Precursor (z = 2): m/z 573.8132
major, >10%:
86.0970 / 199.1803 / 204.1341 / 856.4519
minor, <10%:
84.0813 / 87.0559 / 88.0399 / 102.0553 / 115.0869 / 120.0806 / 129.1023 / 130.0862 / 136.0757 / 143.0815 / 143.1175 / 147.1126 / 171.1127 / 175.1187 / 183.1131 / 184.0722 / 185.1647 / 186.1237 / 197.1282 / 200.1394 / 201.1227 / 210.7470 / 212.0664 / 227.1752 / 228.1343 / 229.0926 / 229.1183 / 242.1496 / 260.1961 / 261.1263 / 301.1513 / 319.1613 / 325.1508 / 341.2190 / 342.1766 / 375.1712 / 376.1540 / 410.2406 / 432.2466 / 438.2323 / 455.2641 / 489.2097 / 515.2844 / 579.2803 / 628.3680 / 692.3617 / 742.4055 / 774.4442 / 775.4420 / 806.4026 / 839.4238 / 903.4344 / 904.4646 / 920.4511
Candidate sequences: {"LINNIM(+15.99)LDGK": 0.90, "LINNIM(+15.99)IDGK": 0.10}
The sequence fits with Ile and with Leu.
Modified residues: oxidation on M6 | Elemental formula: C49H87N13O16S | Mass error: +0.4 ppm | Intensity explained: 84% | Bond coverage: 8 of 9 | Stretches of unproven order: none
Peak annotations, assuming the first: {"Imm-K-NH3": 84.0813, "Imm-L/I": 86.0970, "Imm-N": 87.0559, "Imm-D": 88.0399, "y1-H2O": 129.1023, "y1-NH3": 130.0862, "y1": 147.1126, "y2-H2O": 186.1237, "a2": 199.1803, "internal IN-CO": 200.1394, "internal LD-CO": 201.1227, "y2": 204.1341, "b2": 227.1752, "internal IN": 228.1343, "internal NN": 229.0926, "internal LD": 229.1183, "internal IM(+15.99)": 261.1263, "y3-H2O": 301.1513, "y3": 319.1613, "b3": 341.2190, "internal INN": 342.1766, "internal NIM(+15.99)": 375.1712, "internal M(+15.99)LD": 376.1540, "y4": 432.2466, "b4-NH3": 438.2323, "b4": 455.2641, "internal NNIM(+15.99)": 489.2097, "y5-CH4SO": 515.2844, "y5": 579.2803, "y6-CH4SO": 628.3680, "y6": 692.3617, "y7-CH4SO": 742.4055, "y7": 806.4026, "y8-CH4SO": 856.4519, "y8": 920.4511}

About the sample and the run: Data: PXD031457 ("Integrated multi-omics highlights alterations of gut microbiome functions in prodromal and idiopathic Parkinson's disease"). Sample details: organism: human gut metagenome; material: feces; clinical group: idiopathic REM sleep behaviour disorder. The digesting enzyme was trypsin. Instrument of acquisition: Q Exactive HF.